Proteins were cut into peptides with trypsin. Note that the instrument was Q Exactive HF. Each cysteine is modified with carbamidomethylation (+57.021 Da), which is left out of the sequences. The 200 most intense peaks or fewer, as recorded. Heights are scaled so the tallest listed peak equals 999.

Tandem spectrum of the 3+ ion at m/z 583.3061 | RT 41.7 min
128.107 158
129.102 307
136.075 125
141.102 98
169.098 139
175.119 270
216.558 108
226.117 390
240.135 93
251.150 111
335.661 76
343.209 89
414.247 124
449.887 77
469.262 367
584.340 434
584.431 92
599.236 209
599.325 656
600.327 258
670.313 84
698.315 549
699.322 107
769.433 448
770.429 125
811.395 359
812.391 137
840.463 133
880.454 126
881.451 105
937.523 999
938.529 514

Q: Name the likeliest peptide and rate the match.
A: IHMGCVLPAGLGQAPAR
Match probability: 99%
Alternative assignments: none

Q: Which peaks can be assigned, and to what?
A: y1 (175.119); y3 (343.209); y4 (414.247); y6 (599.325); y8 (769.433); y9 (840.463); y10 (937.523); y10^2 (469.262); b2 (251.150); b5 (599.236); b6 (698.315); b7 (811.395); a6 (670.313); internal PA-CO (141.102); internal PA (169.098); internal PAG (226.117); internal APA (240.135); y6+i (600.327); b6+i (699.322); b7+i (812.391); y10+i (938.529)

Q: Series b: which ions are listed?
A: b2, b5, b6 and b7.

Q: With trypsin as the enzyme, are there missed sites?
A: No site was missed.

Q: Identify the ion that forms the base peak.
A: The ion y10 gives the peak at m/z 937.523; it corresponds to the last 10 residues (PAGLGQAPAR), charge 1+.